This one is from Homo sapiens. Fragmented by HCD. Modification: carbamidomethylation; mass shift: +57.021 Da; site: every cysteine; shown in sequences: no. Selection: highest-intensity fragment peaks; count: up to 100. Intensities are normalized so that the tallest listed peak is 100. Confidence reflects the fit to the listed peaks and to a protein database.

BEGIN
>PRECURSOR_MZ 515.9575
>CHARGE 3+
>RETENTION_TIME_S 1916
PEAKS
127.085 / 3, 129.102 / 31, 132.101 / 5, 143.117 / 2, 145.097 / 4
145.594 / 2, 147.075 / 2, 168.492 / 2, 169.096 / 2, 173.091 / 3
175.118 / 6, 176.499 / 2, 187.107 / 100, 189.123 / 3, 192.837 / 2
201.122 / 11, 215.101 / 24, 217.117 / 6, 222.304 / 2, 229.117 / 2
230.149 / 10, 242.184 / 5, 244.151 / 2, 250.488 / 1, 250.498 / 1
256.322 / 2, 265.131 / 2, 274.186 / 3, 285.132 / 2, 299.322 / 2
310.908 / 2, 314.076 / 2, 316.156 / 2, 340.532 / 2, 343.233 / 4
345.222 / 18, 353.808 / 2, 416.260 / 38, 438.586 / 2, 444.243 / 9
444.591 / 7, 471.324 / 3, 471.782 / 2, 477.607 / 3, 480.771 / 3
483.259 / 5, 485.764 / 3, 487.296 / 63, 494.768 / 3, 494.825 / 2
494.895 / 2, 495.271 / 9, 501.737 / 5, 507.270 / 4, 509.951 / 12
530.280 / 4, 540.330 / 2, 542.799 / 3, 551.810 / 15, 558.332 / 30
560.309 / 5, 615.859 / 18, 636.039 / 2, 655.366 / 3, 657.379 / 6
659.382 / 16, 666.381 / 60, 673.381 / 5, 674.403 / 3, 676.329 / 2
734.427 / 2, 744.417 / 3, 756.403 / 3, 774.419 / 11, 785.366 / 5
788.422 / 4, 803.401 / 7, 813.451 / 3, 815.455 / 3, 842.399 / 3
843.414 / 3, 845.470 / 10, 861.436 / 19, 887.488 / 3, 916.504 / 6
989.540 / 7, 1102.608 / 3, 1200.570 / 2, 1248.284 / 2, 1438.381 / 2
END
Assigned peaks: 145.097 is TA-CO internal, 173.091 is TA internal, 175.118 is y(1), 187.107 is a(2), 201.122 is VT internal, 215.101 is b(2), 230.149 is TK internal, 242.184 is KL internal, 244.151 is y(5)(2+), 274.186 is y(2), 343.233 is TKL internal, 345.222 is y(3), 416.260 is y(4), 444.243 is b(4), 444.591 is y(13)(3+), 471.324 is TKLK internal, 485.764 is b(9)-H2O(2+), 487.296 is y(5), 494.768 is b(9)(2+), 495.271 is y(10)(2+), 509.951 is p-H2O(3+), 530.280 is b(10)(2+), 551.810 is y(11)(2+), 558.332 is y(6), 615.859 is y(12)(2+), 657.379 is y(13)-H2O(2+), 659.382 is y(7), 666.381 is y(13)(2+), 756.403 is y(8)-H2O, 861.436 is y(9), 887.488 is b(8), 989.540 is y(10), 1102.608 is y(11)
Leading candidate: DVTKLKSDTAAAAVR (0.99)
PTMs: none
Chemical formula: C65H116N20O23
Error: -1.0 ppm
Bond coverage: 12 of 14
Measured neutral mass: 1544.851 Da
Order taken from the database: D1-V2, S7-D8